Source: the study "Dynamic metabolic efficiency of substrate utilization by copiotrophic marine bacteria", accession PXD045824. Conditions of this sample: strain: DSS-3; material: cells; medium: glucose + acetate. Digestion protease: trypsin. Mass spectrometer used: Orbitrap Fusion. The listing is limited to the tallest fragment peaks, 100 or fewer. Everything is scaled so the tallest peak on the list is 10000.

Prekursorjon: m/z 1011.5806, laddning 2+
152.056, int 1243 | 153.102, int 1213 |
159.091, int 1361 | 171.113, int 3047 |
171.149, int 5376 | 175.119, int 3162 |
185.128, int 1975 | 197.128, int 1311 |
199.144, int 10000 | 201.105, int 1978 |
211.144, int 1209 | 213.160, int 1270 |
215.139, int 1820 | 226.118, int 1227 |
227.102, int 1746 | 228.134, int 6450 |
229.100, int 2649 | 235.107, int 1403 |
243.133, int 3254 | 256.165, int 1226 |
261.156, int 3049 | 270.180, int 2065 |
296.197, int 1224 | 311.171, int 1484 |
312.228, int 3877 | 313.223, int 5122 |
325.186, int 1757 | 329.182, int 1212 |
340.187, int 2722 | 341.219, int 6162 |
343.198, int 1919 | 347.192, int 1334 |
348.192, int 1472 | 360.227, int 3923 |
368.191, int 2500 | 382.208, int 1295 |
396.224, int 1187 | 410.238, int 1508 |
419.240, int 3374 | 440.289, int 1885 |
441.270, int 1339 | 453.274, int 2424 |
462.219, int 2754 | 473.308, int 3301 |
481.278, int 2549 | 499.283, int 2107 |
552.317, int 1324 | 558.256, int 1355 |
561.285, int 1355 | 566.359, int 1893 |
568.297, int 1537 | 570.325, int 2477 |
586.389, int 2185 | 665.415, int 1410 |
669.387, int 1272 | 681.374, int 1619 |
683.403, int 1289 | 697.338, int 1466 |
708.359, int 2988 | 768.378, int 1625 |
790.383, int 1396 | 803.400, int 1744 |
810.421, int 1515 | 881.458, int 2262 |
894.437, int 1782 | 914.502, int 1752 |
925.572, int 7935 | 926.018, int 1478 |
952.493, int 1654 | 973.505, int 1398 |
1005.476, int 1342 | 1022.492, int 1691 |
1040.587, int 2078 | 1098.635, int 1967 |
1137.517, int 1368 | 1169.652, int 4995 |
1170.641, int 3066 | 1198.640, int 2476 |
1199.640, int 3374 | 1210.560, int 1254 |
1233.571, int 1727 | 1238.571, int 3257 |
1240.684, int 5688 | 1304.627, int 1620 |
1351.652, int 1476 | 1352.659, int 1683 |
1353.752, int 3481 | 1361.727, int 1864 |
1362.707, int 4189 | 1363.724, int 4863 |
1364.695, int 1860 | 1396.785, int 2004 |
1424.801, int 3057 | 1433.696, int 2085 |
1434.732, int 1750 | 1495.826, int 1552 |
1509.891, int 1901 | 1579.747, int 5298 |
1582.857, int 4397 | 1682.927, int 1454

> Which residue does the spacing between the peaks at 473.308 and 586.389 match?
It works out to 113.081, which fits leucine or isoleucine (L/I) (residue mass 113.084).

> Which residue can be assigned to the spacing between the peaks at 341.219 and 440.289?
Gap 99.070: valine (V), residue mass 99.068.

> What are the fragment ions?
y2 261.156, y3 360.227, y4 473.308, y5 586.389, y8 925.572, y9 1040.587, y10 1169.652, y11 1240.684, y12 1353.752, y13 1424.801, y14 1495.826, y15 1582.857, b2 171.113, b3 228.134, b4 341.219, b5 440.289, b8 669.387, y3-NH3 343.198, b2-H2O 153.102, a4 313.223, AAL internal 256.165, VGL internal 270.180, VSAA internal 329.182, PEL internal 340.187, PELL internal 453.274, PELLI internal 566.359

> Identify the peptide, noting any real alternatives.
AVGLVSAALAEDPELLIVNK
Conf.: 0.99
Probable second peptide in the scan: VVIEPMLTDQWFVDAEK, 2+, precursor 1010.51. Ions: b2 199.144, b3 312.228, y3 347.192, b4 441.270, y4 462.219, y5 561.285, y6 708.359, y7 894.437, y8 1022.492, y9 1137.517, y10 1238.571, y11 1351.652, y13 1579.747